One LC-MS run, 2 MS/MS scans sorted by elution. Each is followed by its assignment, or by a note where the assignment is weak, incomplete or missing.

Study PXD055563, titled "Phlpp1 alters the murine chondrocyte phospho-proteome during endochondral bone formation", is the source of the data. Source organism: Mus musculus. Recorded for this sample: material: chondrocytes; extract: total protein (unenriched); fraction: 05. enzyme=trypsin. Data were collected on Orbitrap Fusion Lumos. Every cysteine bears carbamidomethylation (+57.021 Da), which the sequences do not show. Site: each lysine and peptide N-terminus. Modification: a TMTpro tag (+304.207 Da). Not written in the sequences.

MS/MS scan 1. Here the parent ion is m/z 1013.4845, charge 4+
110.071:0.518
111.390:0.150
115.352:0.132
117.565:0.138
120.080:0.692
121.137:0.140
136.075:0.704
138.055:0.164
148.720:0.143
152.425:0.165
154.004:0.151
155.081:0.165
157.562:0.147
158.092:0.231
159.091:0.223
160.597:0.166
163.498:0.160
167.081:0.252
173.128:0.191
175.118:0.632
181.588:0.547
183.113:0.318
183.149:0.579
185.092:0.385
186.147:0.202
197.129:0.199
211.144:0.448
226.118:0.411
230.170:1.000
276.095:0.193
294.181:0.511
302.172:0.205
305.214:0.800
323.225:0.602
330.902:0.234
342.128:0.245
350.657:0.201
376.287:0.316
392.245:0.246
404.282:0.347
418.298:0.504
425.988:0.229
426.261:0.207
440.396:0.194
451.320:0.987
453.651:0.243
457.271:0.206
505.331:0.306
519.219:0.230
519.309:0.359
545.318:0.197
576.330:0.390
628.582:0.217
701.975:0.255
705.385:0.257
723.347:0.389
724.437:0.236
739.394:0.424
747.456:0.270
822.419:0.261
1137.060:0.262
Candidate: unassigned

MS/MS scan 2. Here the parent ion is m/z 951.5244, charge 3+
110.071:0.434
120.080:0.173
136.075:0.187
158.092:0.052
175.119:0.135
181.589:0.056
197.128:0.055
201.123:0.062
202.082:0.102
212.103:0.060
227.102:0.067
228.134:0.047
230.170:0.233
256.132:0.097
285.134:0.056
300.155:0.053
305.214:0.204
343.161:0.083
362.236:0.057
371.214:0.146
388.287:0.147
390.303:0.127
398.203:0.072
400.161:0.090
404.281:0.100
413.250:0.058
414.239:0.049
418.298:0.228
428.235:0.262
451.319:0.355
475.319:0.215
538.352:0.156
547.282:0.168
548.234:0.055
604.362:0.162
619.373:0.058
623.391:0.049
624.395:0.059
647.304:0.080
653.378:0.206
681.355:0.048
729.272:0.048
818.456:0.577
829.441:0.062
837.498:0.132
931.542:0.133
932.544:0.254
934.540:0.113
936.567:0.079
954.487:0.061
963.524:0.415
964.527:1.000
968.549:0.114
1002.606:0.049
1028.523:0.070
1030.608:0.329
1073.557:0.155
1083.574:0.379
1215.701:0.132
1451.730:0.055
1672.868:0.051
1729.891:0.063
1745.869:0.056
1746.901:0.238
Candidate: unassigned